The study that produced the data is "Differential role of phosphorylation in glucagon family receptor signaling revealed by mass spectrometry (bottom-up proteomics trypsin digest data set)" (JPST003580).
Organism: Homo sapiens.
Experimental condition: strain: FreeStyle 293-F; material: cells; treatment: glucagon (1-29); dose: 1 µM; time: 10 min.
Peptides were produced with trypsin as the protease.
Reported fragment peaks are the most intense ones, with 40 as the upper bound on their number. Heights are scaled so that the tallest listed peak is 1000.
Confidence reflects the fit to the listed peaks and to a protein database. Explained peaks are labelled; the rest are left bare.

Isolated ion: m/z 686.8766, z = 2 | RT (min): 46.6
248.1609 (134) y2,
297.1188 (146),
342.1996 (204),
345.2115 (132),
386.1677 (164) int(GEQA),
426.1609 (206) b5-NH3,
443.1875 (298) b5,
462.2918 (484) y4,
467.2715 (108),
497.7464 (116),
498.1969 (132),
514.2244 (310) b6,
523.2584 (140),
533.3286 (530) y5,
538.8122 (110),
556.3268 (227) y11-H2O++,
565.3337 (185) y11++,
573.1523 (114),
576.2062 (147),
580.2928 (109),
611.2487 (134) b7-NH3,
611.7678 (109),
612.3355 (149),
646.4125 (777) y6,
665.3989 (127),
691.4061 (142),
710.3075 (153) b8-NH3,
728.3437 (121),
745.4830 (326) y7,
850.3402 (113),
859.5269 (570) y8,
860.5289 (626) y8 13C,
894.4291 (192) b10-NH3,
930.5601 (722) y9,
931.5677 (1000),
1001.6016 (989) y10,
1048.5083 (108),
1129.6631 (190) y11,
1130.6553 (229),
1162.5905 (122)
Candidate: GGEQAANVLATITK, probability 0.99
Elemental formula: C58H101N17O21; Calculated monoisotopic mass: 1371.7358 Da; Precursor mass error: +2.1 ppm; Share of listed intensity explained: 66%; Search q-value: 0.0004; Order not shown by the fragments: G1-E3, T11-I12, T13-K14